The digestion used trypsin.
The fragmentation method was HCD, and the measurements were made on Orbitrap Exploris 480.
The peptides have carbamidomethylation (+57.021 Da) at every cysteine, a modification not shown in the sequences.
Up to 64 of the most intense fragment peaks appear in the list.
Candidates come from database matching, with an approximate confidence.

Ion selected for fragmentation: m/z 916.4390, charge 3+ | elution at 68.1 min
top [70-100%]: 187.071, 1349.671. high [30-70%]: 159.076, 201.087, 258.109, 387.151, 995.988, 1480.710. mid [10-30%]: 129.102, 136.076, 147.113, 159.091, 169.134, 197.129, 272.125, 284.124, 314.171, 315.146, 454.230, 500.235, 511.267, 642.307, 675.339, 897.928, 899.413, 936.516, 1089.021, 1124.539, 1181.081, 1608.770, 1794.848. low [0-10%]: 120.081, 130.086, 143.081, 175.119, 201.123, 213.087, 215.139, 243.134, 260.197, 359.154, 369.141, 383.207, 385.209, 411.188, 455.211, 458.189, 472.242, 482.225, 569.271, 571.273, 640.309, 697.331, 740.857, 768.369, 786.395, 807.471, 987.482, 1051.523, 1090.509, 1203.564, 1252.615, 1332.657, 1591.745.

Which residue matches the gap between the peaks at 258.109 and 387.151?
The match is glutamate (E): gap 129.042, residue mass 129.043.

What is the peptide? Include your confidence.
{"DAAELAGEPVWQMPSNDEYRDLIK": 0.99}

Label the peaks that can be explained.
- y11, 1349.671
- b2, 187.071
- b3, 258.109
- y16^2, 995.988
- b4, 387.151
- internal AE, 201.087
- y12, 1480.710
- a2, 159.076
- internal PVWQ, 511.267
- y19^2, 1124.539
- y18^2, 1089.021
- y14^2, 897.928
- internal PV-CO, 169.134
- internal PV, 197.129
- b5, 500.235
- internal AEL, 314.171
- internal WQ, 315.146
- immonium W, 159.091
- internal PVWQM, 642.307
- y1, 147.113
- y13, 1608.770
- y1-H2O, 129.102
- y7, 936.516
- internal AAE, 272.125
- immonium Y, 136.076
- y20^2, 1181.081
- y11^2, 675.339
- internal GEP, 284.124
- y14, 1794.848
- b6, 571.273
- b5-H2O, 482.225
- internal EL-CO, 215.139
- internal PVW, 383.207
- y6, 807.471
- y2, 260.197
- a5, 472.242
- a4, 359.154
- y12^2, 740.857
- b4-H2O, 369.141
- y16-NH3^2, 987.482
- y13-NH3, 1591.745
- internal AAEL, 385.209
- y1-NH3, 130.086
- internal EL, 243.134
- internal AA, 143.081
- y10, 1252.615

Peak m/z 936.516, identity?
You are looking at y7 at m/z 936.516, which corresponds to the last 7 residues (EYRDLIK), charge 1+.

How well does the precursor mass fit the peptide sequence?
m/z (calc) = 916.4376; error = +1.6 ppm.

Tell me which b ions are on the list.
b2, b3, b4, b5 and b6.

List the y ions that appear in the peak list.
y1, y2, y6, y7, y10, y11, y12, y13, y14, y16, y18, y19 and y20.